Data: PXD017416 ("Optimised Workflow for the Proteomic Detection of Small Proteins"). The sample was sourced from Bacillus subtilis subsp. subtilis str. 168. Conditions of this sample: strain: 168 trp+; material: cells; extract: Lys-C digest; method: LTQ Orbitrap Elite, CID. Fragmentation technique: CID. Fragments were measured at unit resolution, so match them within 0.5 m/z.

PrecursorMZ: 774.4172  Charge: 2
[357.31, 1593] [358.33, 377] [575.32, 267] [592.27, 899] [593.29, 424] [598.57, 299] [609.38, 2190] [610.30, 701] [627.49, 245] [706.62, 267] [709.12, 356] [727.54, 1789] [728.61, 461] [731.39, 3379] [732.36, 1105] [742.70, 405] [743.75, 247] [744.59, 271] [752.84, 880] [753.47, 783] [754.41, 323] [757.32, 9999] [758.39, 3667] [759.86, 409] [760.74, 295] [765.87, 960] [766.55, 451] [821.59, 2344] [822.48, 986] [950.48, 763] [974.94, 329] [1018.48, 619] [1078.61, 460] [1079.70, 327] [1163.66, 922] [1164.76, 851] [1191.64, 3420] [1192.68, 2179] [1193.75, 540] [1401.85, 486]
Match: YAMRALDEQIPLK
Confidence: secure
Modifications: none | Molecular formula: C69H114N18O20S | Calculated mass: 1546.8177 Da | Precursor mass error: +1.4 ppm | Explained intensity: 38% | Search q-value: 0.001 | Residues whose order the peaks leave open: Y1-M3, R4-L6, P11-L12
Annotated peaks: 357.31 is y3, 358.33 is y3 13C, 575.32 is b5-H2O, 592.27 is y10++, 598.57 is y5, 706.62 is b6, 727.54 is y6, 728.61 is y6 13C, 821.59 is b7, 822.48 is b7 13C, 950.48 is b8, 1078.61 is b9, 1079.70 is b9 13C, 1163.66 is a10, 1191.64 is b10, 1192.68 is b10 13C, 1401.85 is b12